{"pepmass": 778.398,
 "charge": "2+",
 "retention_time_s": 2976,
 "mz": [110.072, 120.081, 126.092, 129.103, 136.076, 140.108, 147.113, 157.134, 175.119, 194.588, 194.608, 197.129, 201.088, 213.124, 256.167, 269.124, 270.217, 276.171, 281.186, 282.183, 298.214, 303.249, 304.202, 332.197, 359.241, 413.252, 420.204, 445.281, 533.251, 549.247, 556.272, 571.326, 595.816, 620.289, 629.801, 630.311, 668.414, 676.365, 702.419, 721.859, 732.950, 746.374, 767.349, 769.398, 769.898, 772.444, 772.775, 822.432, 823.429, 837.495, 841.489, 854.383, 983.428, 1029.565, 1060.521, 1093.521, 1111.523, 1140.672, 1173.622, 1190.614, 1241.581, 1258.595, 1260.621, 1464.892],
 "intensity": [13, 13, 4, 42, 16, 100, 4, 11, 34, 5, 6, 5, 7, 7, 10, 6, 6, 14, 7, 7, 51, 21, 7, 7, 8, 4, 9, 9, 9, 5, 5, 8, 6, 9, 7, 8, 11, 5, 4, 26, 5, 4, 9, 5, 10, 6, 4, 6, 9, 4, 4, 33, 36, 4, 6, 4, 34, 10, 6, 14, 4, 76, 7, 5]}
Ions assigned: y1 (175.119), y3 (420.204), y4 (549.247), y5 (620.289), y6 (767.349), y7 (854.383), y8 (983.428), y9 (1111.523), y9^2 (556.272), y10 (1258.595), y10^2 (629.801), y11^2 (721.859), b2 (298.214), b3 (445.281), b5 (702.419), y9-H2O (1093.521), y10-NH3 (1241.581), b2-NH3 (281.186), a2 (270.217), prec-H2O^2 (769.398), prec-NH3^2 (769.898), internal-AE (201.088), internal-FK (276.171), internal-K(prop)F-CO (304.202), internal-K(prop)F (332.197), F immonium (120.081)
Likeliest peptide: IK(prop)FKESFAEMNR [very likely, 90%]
Mods: propionylation on K2
Monoisotopic mass: 1554.7864 Da
Neutral mass: 1554.781 Da
Residues the ladder does not order: M10-N11

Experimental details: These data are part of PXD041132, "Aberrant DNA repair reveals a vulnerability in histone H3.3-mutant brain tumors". The sample is from Homo sapiens. The protein sample was treated with trypsin for digestion. Instrument: Q Exactive HF (fragmentation by HCD).